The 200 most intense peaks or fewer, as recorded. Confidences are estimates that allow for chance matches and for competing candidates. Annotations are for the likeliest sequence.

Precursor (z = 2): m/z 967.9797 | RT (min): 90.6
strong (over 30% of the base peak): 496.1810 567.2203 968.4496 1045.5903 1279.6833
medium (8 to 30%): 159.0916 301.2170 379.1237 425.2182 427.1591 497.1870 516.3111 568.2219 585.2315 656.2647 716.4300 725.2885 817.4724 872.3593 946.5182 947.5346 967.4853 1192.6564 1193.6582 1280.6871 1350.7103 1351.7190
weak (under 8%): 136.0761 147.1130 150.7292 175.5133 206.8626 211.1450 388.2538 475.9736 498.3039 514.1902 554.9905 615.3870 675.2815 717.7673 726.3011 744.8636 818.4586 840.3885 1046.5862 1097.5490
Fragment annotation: 147.1130 [y1 +K]; 388.2538 [y3 +QL]; 516.3111 [y4 +Q]; 615.3870 [y5 +V]; 716.4300 [y6 +T]; 817.4724 [y7 +T]; 946.5182 [y8 +E]; 1045.5903 [y9 +V]; 1192.6564 [y10 +F]; 1279.6833 [y11 +S]; 1350.7103 [y12 +A]; 427.1591 [b3 +[-17.0265]-QEW]; 514.1902 [b4 +S]; 585.2315 [b5 +A]; 656.2647 [b6 +A]; 498.3039 [y4-H2O]; 496.1810 [b4-H2O]; 567.2203 [b5-H2O]; 725.2885 [b7-H2O]; 872.3593 [b8-H2O]; 159.0916 [imm. W]; 497.1870 [b4-H2O isotope]; 568.2219 [b5-H2O isotope]; 1046.5862 [y9 isotope]; 1193.6582 [y10 isotope]; 1280.6871 [y11 isotope]; 1351.7190 [y12 isotope]
Peptide: [-17.0265]-QEWSAASFVETTVQQLK (very strong)
Mods: cyclisation to pyroglutamate on the N-terminus
Chemical formula: C87H131N21O29
Precursor mass error: +1.4 ppm
Backbone bonds with an ion: 13 of 16
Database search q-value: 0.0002
Protein match: GMP synthase [glutamine-hydrolyzing] (guaA, D8DZI9)
Residues: 192-208
Precursor neutral mass: 1933.945 Da
Stretches of unproven order: Q1-W3, Q15-L16

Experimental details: The sample comes from Segatella baroniae B14. Enzyme used for proteolysis: trypsin. The instrument in this experiment was Q Exactive HF; ions were fragmented by HCD.